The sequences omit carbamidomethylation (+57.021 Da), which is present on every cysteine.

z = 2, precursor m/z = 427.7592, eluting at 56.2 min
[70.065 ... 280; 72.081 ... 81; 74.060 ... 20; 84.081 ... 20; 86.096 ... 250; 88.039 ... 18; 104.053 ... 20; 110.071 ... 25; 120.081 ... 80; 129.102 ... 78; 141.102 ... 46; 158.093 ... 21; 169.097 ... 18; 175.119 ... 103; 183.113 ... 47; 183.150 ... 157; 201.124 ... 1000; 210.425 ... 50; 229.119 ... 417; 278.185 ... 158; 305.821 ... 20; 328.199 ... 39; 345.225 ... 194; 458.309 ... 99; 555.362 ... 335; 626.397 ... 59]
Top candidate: DLAPIGIR (almost certain)
Modified residues: none
Chemical formula: C38H67N11O11
Monoisotopic mass: 853.5022 Da
Error: +2.0 ppm
Neutral mass: 853.504 Da
Order not fixed by the main ion series: D1-L2, G6-I7
Interpreted peaks: 70.065: imm(P), 86.096: imm(L/I), 88.039: a1, 141.102: internal AP-CO, 158.093: y1-NH3, 169.097: internal AP, 175.119: y1, 201.124: a2, 229.119: b2, 278.185: y5++, 328.199: y3-NH3, 345.225: y3, 458.309: y4, 555.362: y5, 626.397: y6

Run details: Protease used: trypsin. Mass spectrometer used: Q Exactive.